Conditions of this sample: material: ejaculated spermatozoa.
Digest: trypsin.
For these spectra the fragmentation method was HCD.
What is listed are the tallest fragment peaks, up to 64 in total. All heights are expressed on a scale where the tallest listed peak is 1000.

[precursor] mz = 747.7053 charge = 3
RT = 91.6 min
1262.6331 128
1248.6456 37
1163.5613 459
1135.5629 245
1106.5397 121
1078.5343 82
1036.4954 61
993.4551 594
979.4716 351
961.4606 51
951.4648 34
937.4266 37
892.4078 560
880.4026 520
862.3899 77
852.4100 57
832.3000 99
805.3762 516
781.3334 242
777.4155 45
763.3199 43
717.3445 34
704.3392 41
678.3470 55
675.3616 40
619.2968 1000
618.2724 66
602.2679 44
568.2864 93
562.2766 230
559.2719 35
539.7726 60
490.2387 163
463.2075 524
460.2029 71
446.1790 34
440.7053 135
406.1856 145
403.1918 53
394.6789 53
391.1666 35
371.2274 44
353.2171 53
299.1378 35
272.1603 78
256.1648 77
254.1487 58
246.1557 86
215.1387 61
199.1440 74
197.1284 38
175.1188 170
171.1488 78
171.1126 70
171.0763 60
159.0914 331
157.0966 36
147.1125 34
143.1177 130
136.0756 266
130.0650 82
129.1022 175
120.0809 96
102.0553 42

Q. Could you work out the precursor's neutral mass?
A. Applying (m/z − 1.00728) × 3 yields 2240.094 Da.

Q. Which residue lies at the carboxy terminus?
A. Arginine (R)

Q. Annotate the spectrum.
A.
y1 +R: 175.1188
y2 +A: 246.1557
y3 +C[+57.0215]: 406.1856
y4 +G: 463.2075
y5 +V: 562.2766
y6 +G: 619.2968
y7 +W: 805.3762
y7++: 403.1918
y8 +S: 892.4078
y9 +T: 993.4551
y10 +I: 1106.5397
y11 +G: 1163.5613
y12 +V: 1262.6331
b4: 460.2029
b6 +SA: 618.2724
b7 +Y: 781.3334
b7++: 391.1666
b8 +V: 880.4026
b8++: 440.7053
b9 +V: 979.4716
b9++: 490.2387
b10 +V: 1078.5343
b10++: 539.7726
b11 +G: 1135.5629
b11++: 568.2864
b12 +I: 1248.6456
y4-NH3: 446.1790
y6-NH3: 602.2679
y7-NH3++: 394.6789
b7-H2O: 763.3199
b8-H2O: 862.3899
b9-H2O: 961.4606
a8: 852.4100
VG-CO internal: 129.1022
GI-CO internal: 143.1177
VG internal: 157.0966
GI internal: 171.1126
VV-CO internal: 171.1488
IT-H2O internal: 197.1284
VV internal: 199.1440
IT internal: 215.1387
GIT-H2O internal: 254.1487
VVG internal: 256.1648
GIT internal: 272.1603
VGIT internal: 371.2274
imm. E: 102.0553
imm. Y: 136.0756
imm. W: 159.0914

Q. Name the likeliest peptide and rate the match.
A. DSKESAYVVVGITSWGVGC[+57.0215]AR (0.99)

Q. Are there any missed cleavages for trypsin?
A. Total missed: 1 (after K3).